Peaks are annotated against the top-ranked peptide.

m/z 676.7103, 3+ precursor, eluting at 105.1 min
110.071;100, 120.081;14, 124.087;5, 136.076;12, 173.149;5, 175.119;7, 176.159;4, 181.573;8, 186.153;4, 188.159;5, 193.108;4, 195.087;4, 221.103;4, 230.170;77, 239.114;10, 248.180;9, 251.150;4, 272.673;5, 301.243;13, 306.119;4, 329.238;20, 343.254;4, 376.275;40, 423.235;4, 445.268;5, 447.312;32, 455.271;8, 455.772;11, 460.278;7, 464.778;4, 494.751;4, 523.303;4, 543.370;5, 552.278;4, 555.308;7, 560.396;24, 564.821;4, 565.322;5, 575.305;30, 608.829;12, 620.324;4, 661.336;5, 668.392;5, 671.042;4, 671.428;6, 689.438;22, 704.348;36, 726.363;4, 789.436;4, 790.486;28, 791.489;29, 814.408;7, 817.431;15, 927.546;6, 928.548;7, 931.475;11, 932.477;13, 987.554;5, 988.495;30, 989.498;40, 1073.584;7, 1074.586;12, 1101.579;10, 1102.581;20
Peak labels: 110.071 (immonium H); 221.103 (internal-HT-H2O); 230.170 (intact tag); 239.114 (internal-HT); 251.150 (internal-LH); 301.243 (a1); 329.238 (b1); 376.275 (y1); 447.312 (y2); 455.271 (y6-H2O++); 460.278 (b2); 543.370 (y3-NH3); 560.396 (y3); 575.305 (b3); 661.336 (b10-H2O++); 671.428 (y4-H2O); 689.438 (y4); 704.348 (b4); 789.436 (a5); 790.486 (y5); 791.489 (y5 iso1); 817.431 (b5); 927.546 (y6); 928.548 (y6 iso1); 931.475 (b6); 988.495 (b7); 1073.584 (a8); 1101.579 (b8)
Rank 1: (+229.16)-VMDELNGLHTELAK(+229.16) [99%]
Modified residues: a TMT 6/10/11-plex tag on the N-terminus and a TMT 6/10/11-plex tag on K14; Elemental formula: C83[13C]8H152N20[15N]2O27S; Calculated monoisotopic mass: 2027.1127 Da; Error: -1.8 ppm; Bonds covered: 13 of 13; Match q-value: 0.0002; Protein: DCC-interacting protein 13-beta (Appl2, Q8K3G9); Species: Mus musculus; Precursor neutral mass: 2027.109 Da

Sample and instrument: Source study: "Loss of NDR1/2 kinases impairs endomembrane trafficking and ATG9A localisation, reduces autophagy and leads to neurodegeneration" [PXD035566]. The sample comes from Mus musculus. Sample conditions: strain: C57BL/6J background; material: hippocampus; time: postnatal day 20; extract: total proteome (phospho-enrichment flow-through), high-pH reversed-phase fraction; tmt mix: 5 control and 5 Ndr1/2 double knockout hippocampi; fraction: high-pH fraction 4. Digestion of the proteins employed trypsin. Measured on Orbitrap Eclipse (HCD).